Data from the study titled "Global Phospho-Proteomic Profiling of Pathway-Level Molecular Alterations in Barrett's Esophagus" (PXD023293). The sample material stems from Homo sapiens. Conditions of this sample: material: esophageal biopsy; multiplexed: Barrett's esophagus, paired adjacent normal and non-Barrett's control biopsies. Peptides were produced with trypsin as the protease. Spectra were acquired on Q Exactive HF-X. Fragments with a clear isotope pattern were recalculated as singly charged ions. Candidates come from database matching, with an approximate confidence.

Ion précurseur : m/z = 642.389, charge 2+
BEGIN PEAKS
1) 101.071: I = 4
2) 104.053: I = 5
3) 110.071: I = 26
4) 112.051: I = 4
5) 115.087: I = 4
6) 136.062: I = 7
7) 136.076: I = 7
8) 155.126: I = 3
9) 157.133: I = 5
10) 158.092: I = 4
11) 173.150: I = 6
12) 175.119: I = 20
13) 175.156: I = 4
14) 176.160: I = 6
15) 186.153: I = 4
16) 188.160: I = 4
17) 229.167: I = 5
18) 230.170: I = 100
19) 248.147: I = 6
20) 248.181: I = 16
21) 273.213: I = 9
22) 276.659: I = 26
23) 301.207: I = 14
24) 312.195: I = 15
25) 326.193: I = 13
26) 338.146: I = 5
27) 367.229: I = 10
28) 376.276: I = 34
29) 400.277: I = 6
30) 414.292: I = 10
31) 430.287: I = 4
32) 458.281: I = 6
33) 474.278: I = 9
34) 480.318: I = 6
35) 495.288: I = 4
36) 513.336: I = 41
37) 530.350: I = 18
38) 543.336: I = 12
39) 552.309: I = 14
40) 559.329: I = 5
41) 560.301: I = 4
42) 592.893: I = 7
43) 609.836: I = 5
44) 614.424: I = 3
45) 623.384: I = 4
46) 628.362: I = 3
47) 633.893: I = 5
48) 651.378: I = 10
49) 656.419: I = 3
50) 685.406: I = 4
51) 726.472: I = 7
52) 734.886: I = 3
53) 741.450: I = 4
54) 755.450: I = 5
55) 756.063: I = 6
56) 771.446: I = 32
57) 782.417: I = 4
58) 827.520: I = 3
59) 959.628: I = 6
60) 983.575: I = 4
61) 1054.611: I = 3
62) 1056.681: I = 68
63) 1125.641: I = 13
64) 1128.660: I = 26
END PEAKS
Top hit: (tmt)-ALELDHK(tmt) [98%]
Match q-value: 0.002
Protein: DnaJ homolog subfamily C member 7 (DNAJC7, Q99615)
Location: 122-128
Neutral mass: 1282.763 Da
Fragment assignments:
- 110.071: imm(H)
- 230.170: tag ion
- 273.213: a1
- 301.207: b1
- 376.276: y1
- 414.292: b2
- 513.336: y2
- 543.336: b3
- 628.362: y3
- 656.419: b4
- 741.450: y4
- 771.446: b5
- 983.575: y6